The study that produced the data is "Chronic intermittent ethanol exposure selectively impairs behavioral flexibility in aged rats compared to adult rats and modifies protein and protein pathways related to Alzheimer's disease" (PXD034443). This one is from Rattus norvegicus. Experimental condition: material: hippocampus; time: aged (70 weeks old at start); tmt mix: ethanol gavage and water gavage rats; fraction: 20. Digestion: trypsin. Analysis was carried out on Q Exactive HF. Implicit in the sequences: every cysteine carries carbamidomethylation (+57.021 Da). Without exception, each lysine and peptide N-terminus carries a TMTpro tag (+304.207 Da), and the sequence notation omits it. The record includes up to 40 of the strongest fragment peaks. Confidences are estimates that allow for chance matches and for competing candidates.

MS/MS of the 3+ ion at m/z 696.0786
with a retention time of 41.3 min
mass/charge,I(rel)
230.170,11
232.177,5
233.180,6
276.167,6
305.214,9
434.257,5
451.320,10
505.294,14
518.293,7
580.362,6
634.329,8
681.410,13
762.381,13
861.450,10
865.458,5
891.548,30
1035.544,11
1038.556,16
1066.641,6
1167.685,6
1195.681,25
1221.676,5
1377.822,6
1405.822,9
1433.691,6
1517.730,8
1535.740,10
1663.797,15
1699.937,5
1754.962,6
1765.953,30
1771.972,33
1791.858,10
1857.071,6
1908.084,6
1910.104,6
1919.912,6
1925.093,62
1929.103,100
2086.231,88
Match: AEEKEPLTEK - 0.99
Modified residues: only the fixed ones
Mass error: +0.0 ppm
Order not shown by the fragments: A1-E2, E3-K4, P6-L7
Ions assigned: intact tag (305.21) | y1 (451.32) | b2 (505.29) | y2 (580.36) | y3 (681.41) | y5 (891.55) | b4 (1066.64) | a5 (1167.69) | b5 (1195.68) | a7 (1377.82) | b7 (1405.82) | parent (2086.23)